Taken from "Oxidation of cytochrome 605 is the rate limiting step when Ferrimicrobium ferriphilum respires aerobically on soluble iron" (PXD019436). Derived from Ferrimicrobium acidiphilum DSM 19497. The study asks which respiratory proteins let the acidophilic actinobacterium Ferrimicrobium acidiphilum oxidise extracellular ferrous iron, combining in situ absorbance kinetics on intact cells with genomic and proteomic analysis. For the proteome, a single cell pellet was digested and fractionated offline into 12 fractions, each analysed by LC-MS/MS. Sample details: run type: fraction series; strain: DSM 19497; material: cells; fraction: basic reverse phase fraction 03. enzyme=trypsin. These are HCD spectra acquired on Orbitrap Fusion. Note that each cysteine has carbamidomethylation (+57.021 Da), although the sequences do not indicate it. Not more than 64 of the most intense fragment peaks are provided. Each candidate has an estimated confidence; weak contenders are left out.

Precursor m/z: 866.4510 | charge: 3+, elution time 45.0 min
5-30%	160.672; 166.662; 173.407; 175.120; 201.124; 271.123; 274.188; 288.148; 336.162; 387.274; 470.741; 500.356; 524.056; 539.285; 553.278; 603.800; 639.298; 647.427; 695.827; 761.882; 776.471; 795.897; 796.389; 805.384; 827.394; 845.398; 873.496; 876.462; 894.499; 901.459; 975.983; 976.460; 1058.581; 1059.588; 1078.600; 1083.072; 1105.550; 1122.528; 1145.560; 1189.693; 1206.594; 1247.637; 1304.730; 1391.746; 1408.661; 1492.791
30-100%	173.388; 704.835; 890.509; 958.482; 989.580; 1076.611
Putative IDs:
1. MRPGQSTSLFTSDLSVNEFLLVR (99%)
PTMs: none
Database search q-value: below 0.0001
From protein: Heavy metal-binding domain-containing protein (FEAC_28580, A0A0D8FQK1)
Precursor neutral mass: 2596.331 Da
Stretches of unproven order: M1-R2, P3-S8
Peak identities:
175.120: y1
274.188: y2
387.274: y3
500.356: y4
647.427: y5
776.471: y6
890.509: y7
989.580: y8
1076.611: y9
1189.693: y10
1304.730: y11
1391.746: y12
1492.791: y13
288.148: b2
845.398: b8
958.482: b9
1105.550: b10
553.278: b10++
1206.594: b11
603.800: b11++
1408.661: b13
704.835: b13++
975.983: b18++
873.496: y7-NH3
1058.581: y9-H2O
1059.588: y9-NH3
271.123: b2-NH3
639.298: b6-H2O
827.394: b8-H2O
470.741: b9-H2O++
695.827: b13-H2O++
795.897: b15-H2O++
796.389: b15-NH3++
201.124: SL internal